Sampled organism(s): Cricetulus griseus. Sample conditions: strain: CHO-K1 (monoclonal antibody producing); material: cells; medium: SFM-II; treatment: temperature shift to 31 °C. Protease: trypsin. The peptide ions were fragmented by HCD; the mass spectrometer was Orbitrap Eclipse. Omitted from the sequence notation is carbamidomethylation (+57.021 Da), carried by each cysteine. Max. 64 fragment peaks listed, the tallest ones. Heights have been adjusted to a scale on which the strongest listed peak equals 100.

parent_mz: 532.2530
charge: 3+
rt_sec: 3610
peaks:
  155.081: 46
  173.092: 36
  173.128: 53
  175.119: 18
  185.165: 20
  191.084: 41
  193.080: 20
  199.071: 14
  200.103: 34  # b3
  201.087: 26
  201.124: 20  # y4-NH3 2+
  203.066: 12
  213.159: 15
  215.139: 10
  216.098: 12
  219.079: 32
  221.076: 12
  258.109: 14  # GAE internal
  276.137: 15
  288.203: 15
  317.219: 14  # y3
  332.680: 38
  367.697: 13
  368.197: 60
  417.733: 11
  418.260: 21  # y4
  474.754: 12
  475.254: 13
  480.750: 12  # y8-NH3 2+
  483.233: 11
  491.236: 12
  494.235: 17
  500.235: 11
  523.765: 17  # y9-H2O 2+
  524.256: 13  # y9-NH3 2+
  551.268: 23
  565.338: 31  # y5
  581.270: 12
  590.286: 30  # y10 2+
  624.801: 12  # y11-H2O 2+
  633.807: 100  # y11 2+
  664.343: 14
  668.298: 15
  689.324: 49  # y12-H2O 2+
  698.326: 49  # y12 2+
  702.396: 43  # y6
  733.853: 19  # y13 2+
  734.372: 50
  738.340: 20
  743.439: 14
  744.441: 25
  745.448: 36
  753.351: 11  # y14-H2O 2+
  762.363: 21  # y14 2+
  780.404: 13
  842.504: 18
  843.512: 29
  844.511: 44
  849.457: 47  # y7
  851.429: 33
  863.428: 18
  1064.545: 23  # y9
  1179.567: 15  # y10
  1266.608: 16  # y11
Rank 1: AGAESDSQFHFTGIK, 0.99
Error: -3.2 ppm | Matched intensity: 39% | Backbone bonds with an ion: 11 of 14 | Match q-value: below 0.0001 | Source protein: ATP synthase membrane subunit DAPIT, mitochondrial (Atp5mk, A0A3L7HY44) | Taxon: Cricetulus griseus | Neutral mass: 1593.737 Da